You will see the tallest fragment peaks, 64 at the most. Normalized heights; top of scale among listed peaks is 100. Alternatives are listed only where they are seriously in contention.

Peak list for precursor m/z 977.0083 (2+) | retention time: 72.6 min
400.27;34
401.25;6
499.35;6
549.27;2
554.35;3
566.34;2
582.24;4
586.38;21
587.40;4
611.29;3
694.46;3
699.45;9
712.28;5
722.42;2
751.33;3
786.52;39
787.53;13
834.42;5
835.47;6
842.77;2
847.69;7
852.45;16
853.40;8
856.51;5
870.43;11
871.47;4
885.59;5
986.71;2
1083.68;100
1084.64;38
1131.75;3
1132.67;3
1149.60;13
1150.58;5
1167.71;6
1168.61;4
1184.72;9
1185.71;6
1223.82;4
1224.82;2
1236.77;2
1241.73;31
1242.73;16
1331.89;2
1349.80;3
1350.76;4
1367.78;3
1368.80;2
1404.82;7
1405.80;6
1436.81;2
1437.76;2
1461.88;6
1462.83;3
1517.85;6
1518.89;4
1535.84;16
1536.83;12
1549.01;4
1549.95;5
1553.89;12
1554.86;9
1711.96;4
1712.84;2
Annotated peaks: 400.27 (y3 +PQR), 499.35 (y4 +V), 586.38 (y5 +S), 699.45 (y6 +I), 786.52 (y7 +S), 885.59 (y8 +V), 986.71 (y9 +T), 1083.68 (y10 +P), 1184.72 (y11 +T), 1241.73 (y12 +G), 1404.82 (y13 +Y), 1461.88 (y14 +G), 1711.96 (y16 +YS), 856.51 (y16^2), 549.27 (b5), 712.28 (b6 +Y), 870.43 (b8 +GT), 1367.78 (b13), 1553.89 (b15 +SV), 1223.82 (y12-H2O), 694.46 (b6-H2O), 751.33 (b7-H2O), 852.45 (b8-H2O), 1149.60 (b11-H2O), 1236.77 (b12-H2O), 1349.80 (b13-H2O), 1350.76 (b13-NH3), 1436.81 (b14-H2O), 1535.84 (b15-H2O), 401.25 (y3 iso1), 587.40 (y5 iso1), 787.53 (y7 iso1), 871.47 (b8 iso1), 1084.64 (y10 iso1), 1185.71 (y11 iso1), 1242.73 (y12 iso1), 1368.80 (b13 iso1), 1405.80 (y13 iso1), 1462.83 (y14 iso1), 1554.86 (b15 iso1), 1712.84 (y16 iso1)
Best match: LQYSGYGTPTVSISVPQR
Confidence in the match: 99%
Alternatives: -
PTMs: none | Molecular formula: C87H137N23O28 | Share of listed intensity explained: 83% | Cleavages seen: 13 of 17 | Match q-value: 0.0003 | Precursor neutral mass: 1952.002 Da | Residues whose order the peaks leave open: L1-Q2, Y3-S4, P16-R18

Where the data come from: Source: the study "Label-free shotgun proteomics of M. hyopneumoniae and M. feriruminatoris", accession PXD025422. Organisms in this study: Mesomycoplasma hyopneumoniae 232 and Mycoplasma feriruminatoris. Proteins were cut into peptides with trypsin. Fragmentation: CID; instrument: LTQ Orbitrap Velos. Fragment masses are of low resolution, good to about 0.5 m/z.